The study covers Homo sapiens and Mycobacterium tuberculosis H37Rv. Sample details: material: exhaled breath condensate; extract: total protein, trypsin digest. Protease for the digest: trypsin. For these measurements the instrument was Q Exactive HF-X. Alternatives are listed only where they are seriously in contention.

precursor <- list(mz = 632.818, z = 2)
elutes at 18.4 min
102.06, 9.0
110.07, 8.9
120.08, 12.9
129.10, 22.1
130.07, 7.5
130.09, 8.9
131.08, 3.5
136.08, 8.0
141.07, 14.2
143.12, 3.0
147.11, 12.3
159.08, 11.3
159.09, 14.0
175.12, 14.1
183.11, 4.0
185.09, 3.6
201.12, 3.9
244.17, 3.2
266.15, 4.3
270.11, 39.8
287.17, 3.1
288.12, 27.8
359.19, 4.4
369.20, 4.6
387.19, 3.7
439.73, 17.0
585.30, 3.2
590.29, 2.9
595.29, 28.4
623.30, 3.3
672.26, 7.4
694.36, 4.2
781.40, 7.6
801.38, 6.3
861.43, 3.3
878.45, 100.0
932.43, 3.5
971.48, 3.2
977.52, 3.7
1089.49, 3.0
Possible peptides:
* GTEVPSVPEHGR (99%)
Modified residues: none; Molecular formula: C53H85N17O19; Matched intensity: 68%; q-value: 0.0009; Neutral mass: 1263.621 Da; Order not fixed by the main ion series: G1-T2, P8-E9, H10-G11
Labelled peaks:
y8	878.45
b3-H2O	270.11
y5	595.29
b3	288.12
y8^2	439.73
b2-H2O	141.07
y1	175.12
b2	159.08
immonium E	102.06
immonium H	110.07
y7	781.40
y3	369.20
a4	359.19
y6	694.36
y9	977.52
b4	387.19
int(PS)	185.09
a2	131.08